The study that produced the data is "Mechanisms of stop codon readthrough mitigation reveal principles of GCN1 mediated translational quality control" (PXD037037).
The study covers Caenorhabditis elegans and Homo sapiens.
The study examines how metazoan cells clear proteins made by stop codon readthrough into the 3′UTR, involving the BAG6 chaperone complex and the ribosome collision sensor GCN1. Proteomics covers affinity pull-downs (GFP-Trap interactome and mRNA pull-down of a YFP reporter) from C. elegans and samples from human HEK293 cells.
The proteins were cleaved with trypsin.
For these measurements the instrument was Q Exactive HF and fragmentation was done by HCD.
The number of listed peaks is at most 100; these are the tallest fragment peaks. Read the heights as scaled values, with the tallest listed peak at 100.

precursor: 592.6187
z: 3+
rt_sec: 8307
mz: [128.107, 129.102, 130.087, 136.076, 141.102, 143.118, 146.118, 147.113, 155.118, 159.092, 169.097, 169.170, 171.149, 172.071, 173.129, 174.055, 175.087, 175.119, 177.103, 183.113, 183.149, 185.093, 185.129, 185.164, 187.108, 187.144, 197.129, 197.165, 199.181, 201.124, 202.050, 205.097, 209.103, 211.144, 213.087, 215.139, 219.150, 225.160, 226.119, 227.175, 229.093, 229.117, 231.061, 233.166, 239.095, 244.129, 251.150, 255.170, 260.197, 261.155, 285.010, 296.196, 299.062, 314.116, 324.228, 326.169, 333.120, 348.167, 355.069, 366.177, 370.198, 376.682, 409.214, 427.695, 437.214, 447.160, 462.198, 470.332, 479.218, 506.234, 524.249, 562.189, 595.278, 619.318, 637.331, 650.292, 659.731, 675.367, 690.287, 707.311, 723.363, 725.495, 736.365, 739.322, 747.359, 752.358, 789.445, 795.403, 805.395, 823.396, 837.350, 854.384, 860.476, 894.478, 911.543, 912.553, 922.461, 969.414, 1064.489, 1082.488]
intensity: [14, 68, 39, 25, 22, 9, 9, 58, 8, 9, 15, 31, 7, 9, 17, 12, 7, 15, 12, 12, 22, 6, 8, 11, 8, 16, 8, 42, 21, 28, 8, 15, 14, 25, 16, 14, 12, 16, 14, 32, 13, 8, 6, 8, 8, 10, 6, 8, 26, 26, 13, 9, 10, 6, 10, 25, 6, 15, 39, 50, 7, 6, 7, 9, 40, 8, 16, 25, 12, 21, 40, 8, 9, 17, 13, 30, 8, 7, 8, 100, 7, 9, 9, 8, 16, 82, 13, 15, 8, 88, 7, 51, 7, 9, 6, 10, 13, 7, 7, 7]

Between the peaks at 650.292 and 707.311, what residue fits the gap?
The gap is 57.019, which matches glycine (G), residue mass 57.021.

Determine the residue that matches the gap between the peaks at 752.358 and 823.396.
The match is alanine (A): gap 71.038, residue mass 71.037.

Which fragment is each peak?
147.113 is y(1), 261.155 is y(2), 479.218 is y(3), 650.292 is y(5), 707.311 is y(6), 854.384 is y(7), 427.695 is y(7) 2+, 229.117 is b(2), 366.177 is b(3), 437.214 is b(4), 524.249 is b(5), 637.331 is b(6), 752.358 is b(7), 376.682 is b(7) 2+, 823.396 is b(8), 922.461 is b(9), 129.102 is y(1)-H2O, 130.087 is y(1)-NH3, 244.129 is y(2)-NH3, 462.198 is y(3)-NH3, 690.287 is y(6)-NH3, 837.350 is y(7)-NH3, 348.167 is b(3)-H2O, 506.234 is b(5)-H2O, 619.318 is b(6)-H2O, 805.395 is b(8)-H2O, 201.124 is a(2), 795.403 is a(8), 172.071 is int. GN, 177.103 is int. FG-CO, 205.097 is int. FG, 209.103 is int. HA, 229.093 is int. GGN, 251.150 is int. LH, 333.120 is int. NW(+31.99), 447.160 is int. NW(+31.99)N, 159.092 is imm. W

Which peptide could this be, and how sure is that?
DLHASLDAVFGGNW(+31.99)NK [0.90]

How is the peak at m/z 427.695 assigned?
m/z 427.695 is y(7) 2+: the last 7 residues (FGGNWNK), charge 2+.

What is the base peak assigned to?
The ion y(6) gives the peak at m/z 707.311; it corresponds to the last 6 residues (GGNWNK), charge 1+.

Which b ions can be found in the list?
b2, b3, b4, b5, b6, b7, b8 and b9.

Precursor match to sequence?
The error is +3.8 ppm, given a calculated m/z of 592.6164.